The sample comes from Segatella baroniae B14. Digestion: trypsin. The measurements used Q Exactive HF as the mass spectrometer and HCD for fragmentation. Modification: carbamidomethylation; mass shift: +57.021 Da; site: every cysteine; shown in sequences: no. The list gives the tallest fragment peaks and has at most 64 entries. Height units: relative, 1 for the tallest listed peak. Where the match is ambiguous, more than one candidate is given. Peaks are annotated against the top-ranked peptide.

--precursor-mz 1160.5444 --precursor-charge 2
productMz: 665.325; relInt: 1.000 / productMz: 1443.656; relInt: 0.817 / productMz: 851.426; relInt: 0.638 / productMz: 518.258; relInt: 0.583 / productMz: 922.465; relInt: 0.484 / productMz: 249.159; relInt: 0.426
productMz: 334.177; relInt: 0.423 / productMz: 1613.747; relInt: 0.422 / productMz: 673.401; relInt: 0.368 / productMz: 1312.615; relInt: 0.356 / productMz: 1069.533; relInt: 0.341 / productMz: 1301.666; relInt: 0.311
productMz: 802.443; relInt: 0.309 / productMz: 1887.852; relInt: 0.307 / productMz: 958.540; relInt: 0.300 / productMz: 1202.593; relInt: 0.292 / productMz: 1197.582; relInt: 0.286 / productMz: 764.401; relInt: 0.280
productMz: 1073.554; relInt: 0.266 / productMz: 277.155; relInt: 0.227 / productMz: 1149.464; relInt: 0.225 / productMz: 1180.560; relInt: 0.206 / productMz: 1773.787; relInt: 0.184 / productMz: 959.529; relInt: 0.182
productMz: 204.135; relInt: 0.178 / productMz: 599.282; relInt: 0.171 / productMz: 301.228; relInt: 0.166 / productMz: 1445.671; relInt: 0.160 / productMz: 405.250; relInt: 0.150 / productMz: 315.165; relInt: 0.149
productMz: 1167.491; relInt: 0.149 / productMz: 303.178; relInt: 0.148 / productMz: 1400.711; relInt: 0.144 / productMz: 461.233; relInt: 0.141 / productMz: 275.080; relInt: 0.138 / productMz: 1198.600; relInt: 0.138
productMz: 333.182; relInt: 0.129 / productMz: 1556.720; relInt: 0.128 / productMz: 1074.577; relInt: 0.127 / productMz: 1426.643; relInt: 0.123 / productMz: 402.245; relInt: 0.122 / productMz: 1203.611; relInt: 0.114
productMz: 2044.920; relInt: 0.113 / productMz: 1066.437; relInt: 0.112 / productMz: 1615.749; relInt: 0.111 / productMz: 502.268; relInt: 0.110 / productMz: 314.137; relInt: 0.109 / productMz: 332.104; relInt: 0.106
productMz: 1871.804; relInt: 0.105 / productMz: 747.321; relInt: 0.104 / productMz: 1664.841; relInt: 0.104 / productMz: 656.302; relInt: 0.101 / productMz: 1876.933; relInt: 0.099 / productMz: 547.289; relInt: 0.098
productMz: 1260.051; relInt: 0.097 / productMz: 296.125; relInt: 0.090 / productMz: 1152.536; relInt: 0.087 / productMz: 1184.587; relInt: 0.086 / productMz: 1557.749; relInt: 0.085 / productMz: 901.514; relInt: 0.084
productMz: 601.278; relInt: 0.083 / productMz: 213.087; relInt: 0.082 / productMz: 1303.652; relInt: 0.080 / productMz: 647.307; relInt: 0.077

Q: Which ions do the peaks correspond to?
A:
- 204.135: y2
- 333.182: y3
- 461.233: y4
- 518.258: y5
- 665.325: y6
- 764.401: y7
- 851.426: y8
- 922.465: y9
- 1069.533: y10
- 1197.582: y11
- 1312.615: y12
- 1443.656: y13
- 1556.720: y14
- 1613.747: y15
- 1773.787: y16
- 1887.852: y17
- 277.155: b2
- 334.177: b3
- 547.289: b5
- 315.165: y3-H2O
- 647.307: y6-H2O
- 1180.560: y11-NH3
- 1426.643: y13-NH3
- 747.321: b7-NH3
- 249.159: a2
- 275.080: int NC
- 332.104: int NCG

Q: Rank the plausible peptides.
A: YIGVNCGIMDQFASVFGQEGK (99%)

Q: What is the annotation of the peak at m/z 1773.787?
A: The peak at m/z 1773.787 belongs to y16, i.e. the last 16 residues (CGIMDQFASVFGQEGK), charge 1+.

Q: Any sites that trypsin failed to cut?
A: Missed cleavages: none.

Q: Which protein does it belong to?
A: Galactokinase (galK, D8DYQ9), residues 162 to 182.